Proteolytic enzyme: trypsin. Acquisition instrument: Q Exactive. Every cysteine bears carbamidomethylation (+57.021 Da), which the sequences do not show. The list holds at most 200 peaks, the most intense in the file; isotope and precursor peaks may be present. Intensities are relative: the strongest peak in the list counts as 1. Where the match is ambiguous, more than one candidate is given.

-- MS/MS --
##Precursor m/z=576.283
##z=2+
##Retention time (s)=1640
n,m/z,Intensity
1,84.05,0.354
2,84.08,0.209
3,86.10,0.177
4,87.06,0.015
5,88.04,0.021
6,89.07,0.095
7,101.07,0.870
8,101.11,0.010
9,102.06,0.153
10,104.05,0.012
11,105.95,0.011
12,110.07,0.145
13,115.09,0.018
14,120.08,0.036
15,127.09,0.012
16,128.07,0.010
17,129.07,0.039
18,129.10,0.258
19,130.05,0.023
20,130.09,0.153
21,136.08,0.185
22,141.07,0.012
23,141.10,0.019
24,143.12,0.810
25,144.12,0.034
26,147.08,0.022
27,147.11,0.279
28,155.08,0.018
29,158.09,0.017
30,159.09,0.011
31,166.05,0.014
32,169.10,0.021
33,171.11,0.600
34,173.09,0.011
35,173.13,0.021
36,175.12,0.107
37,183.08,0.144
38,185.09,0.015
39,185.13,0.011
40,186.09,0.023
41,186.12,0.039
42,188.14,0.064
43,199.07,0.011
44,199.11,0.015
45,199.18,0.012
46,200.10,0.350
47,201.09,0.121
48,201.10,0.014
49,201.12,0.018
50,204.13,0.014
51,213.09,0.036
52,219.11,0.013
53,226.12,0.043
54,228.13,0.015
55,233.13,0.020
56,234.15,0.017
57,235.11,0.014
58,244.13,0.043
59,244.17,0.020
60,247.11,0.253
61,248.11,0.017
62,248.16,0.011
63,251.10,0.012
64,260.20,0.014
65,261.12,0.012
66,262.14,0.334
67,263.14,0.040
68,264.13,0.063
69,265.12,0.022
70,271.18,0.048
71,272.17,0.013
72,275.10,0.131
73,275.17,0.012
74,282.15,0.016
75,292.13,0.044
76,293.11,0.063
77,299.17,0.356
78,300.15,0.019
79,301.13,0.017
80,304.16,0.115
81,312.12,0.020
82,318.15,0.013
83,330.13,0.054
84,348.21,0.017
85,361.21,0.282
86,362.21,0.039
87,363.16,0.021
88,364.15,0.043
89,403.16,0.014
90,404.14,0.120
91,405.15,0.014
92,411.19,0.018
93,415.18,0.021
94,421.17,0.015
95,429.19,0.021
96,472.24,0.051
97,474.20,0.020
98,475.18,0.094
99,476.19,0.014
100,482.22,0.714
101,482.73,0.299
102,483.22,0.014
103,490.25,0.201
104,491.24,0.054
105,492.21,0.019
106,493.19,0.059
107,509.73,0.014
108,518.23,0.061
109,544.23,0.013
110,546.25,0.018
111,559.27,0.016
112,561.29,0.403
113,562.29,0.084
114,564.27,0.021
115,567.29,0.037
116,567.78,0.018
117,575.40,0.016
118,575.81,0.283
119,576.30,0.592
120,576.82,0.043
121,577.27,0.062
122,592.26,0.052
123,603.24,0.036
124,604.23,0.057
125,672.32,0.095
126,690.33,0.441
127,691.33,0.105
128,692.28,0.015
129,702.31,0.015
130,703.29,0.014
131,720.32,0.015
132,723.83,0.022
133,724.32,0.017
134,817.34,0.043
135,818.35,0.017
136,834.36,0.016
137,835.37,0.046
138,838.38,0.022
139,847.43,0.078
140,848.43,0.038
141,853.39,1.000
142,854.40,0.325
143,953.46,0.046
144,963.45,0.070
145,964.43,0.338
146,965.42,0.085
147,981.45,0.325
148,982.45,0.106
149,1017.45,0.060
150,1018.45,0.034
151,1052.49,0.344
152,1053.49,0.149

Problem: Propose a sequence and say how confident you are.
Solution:
#1 VAQYEAEVDK 99%

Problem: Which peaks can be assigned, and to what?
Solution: imm E-H2O = 84.05, imm K-NH3 = 84.08, imm D = 88.04, imm Q = 101.07, imm K = 101.11, imm E = 102.06, y1-H2O = 129.10, y1-NH3 = 130.09, imm Y = 136.08, a2 = 143.12, a2 iso1 = 144.12, y1 = 147.11, b2 = 171.11, int. EA-CO = 173.09, int. EA-H2O = 183.08, int. AQ = 200.10, int. EA = 201.09, int. AQ iso1 = 201.10, y2-H2O = 244.13, y2 = 262.14, y2 iso1 = 263.14, int. QY-CO = 264.13, int. YE-CO = 265.12, a3 = 271.18, int. YE-H2O = 275.10, b3-NH3 = 282.15, int. QY = 292.13, int. YE = 293.11, b3 = 299.17, int. AEV = 300.15, int. EAE-H2O = 312.12, int. EAE = 330.13, y3 = 361.21, y3 iso1 = 362.21, int. AQY = 363.16, int. YEA = 364.15, int. QYE-H2O = 403.16, int. AEVD = 415.18, int. QYE = 421.17, y4-H2O = 472.24, y8-H2O(2+) = 482.22, y8-H2O(2+) iso1 = 482.73, y8-H2O(2+) iso2 = 483.22, y4 = 490.25, int. AQYE = 492.21, int. YEAE = 493.19, y9-NH3(2+) = 518.23, y5 = 561.29, y5 iso1 = 562.29, y6-H2O = 672.32, y6 = 690.33, y6 iso1 = 691.33, y7 = 853.39, y7 iso1 = 854.40, y8-NH3 = 964.43, y8-NH3 iso1 = 965.42, y8 = 981.45, y8 iso1 = 982.45, y9 = 1052.49, y9 iso1 = 1053.49

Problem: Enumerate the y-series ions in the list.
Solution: y1, y2, y3, y4, y5, y6, y7, y8 and y9.

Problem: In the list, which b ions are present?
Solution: b2 and b3.

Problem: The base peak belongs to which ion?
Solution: m/z 853.39 is due to y7, that is, the last 7 residues (YEAEVDK), charge 1+.

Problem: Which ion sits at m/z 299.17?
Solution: m/z 299.17 represents b3, namely the first 3 residues (VAQ), charge 1+.